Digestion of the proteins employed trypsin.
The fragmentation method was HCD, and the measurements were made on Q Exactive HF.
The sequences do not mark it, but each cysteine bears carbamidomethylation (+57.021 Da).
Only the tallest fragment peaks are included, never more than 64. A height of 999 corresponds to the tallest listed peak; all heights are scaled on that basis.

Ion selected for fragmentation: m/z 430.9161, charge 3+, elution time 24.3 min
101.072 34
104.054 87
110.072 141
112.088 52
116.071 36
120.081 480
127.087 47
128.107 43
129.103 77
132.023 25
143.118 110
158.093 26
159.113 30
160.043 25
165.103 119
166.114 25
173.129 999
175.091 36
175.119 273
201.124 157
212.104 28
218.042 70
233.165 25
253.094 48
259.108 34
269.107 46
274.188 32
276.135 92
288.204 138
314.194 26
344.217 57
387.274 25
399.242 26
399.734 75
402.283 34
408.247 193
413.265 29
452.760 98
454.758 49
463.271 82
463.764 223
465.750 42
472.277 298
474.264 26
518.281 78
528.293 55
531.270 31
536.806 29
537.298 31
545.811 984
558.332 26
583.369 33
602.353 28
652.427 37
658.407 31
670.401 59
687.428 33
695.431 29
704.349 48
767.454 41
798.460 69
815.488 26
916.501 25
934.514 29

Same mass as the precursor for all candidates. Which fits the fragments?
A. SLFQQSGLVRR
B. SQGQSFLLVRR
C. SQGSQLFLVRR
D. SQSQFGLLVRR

A fits best. Series b and y, matched ions: 10 for A, 3 for B, 3 for C and 3 for D.

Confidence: 99%
Fragment matches: y1 at 175.119; y2^2 at 166.114; y6 at 687.428; y6^2 at 344.217; y7 at 815.488; y7^2 at 408.247; y8^2 at 472.277; y9^2 at 545.811; y10^2 at 602.353; b2 at 201.124; y1-17 at 158.093; y2-17 at 314.194; y3-17 at 413.265; y5-17 at 583.369; y6-17 at 670.401; y7-17 at 798.460; y7-18^2 at 399.242; y7-17^2 at 399.734; y8-18^2 at 463.271; y8-17^2 at 463.764; y9-18^2 at 536.806; y9-17^2 at 537.298; a2 at 173.129; int(FQ) at 276.135; imm. Q at 101.072; imm. R-17 at 112.088; imm. F at 120.081